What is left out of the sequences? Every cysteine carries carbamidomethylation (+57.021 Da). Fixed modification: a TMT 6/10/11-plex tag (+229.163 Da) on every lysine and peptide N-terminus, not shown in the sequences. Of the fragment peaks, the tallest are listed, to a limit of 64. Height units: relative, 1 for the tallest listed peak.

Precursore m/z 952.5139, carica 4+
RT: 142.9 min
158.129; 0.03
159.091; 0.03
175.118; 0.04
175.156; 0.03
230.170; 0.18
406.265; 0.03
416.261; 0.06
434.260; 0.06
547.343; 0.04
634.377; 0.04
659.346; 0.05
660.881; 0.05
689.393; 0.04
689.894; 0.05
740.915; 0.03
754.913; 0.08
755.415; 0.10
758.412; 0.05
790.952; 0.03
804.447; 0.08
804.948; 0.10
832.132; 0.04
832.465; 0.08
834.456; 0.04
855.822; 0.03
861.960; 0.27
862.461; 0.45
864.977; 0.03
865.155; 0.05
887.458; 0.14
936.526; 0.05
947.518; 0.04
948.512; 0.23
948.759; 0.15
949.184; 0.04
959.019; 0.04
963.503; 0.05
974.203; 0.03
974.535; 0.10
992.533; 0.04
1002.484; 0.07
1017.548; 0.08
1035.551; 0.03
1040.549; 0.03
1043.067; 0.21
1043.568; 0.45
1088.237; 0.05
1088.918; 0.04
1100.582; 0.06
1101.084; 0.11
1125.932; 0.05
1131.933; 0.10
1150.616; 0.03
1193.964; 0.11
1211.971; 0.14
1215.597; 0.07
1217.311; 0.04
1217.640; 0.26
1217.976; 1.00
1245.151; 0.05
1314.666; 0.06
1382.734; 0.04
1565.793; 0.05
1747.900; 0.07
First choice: GFLSAEEKGMVN[+0.9840]GLWGKVNVDEVGGEALGR 99%
Chemical formula: C160[13C]12H275N40[15N]3O51S | Theoretical neutral mass: 3806.0281 Da | Protein match: Globin A1 (GLNA1, M3WVZ4) | Protein positions: 2-31 | Measured neutral mass: 3806.026 Da | Order not shown by the fragments: G1-F2, A5-E6, G13-W15, G16-K17, N19-V20, G24-E26, A27-G29
Ion assignments: 175.118 = y1 | 416.261 = y4 | 659.346 = y7 | 758.412 = y8 | 887.458 = y9 | 1002.484 = y10 | 1215.597 = y12 | 1314.666 = y13 | 864.977 = y15^2+ | 1043.067 = y18^2+ | 1100.582 = y19^2+ | 434.260 = b2 | 547.343 = b3 | 634.377 = b4 | 834.456 = b6 | 963.503 = b7 | 660.881 = b8^2+ | 689.393 = b9^2+ | 754.913 = b10^2+ | 804.447 = b11^2+ | 861.960 = b12^2+ | 974.203 = b21^3+ | 406.265 = a2 | 159.091 = Imm-W | 230.170 = cleaved tag | 689.894 = b9^2+ isotope | 755.415 = b10^2+ isotope | 804.948 = b11^2+ isotope | 862.461 = b12^2+ isotope | 974.535 = b21^3+ isotope | 1043.568 = y18^2+ isotope | 1101.084 = y19^2+ isotope

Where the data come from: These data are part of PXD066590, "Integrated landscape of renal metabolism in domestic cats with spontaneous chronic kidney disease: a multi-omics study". Taxonomy: Felis catus. Experimental condition: material: kidney medulla. Proteins were subjected to digestion with trypsin. Mass spectrometer used: Orbitrap Fusion Lumos.